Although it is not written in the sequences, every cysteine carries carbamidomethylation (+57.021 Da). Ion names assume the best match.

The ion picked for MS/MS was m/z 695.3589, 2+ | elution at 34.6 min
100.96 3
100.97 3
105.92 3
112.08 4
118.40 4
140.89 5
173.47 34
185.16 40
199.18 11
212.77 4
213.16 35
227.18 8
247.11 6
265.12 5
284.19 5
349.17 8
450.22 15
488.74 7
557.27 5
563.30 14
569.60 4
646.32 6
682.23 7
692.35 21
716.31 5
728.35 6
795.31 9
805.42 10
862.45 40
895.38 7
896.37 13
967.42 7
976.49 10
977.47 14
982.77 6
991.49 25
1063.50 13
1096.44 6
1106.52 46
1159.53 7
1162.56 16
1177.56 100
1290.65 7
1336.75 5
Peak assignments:
185.16	a2
213.16	b2
284.19	b3
349.17	y3
450.22	y4
563.30	y5
692.35	y6
805.42	y7
862.45	y8
991.49	y9
1106.52	y10
1177.56	y11
1290.65	y12
Candidate: VLADEGIEITSDK, 99%
Modified residues: none
Elemental formula: C59H100N14O24
Cleavages seen: 10 of 12
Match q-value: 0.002
Measured neutral mass: 1388.703 Da
Cleavage: one end was not made by the enzyme

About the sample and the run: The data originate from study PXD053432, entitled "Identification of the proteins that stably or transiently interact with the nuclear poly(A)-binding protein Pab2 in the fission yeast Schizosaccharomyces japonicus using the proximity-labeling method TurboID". The origin of the sample is Schizosaccharomyces japonicus. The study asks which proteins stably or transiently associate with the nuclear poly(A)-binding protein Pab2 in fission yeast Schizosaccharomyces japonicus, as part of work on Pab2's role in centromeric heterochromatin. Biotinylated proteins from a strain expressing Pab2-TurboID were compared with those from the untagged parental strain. Experimental condition: material: vegetative cells; genotype: Pab2-TurboID fusion; treatment: bait: Pab2-TurboID proximity labeling; extract: streptavidin enrichment of biotinylated proteins. enzyme=trypsin. Instrument: Orbitrap Fusion; fragmentation: HCD.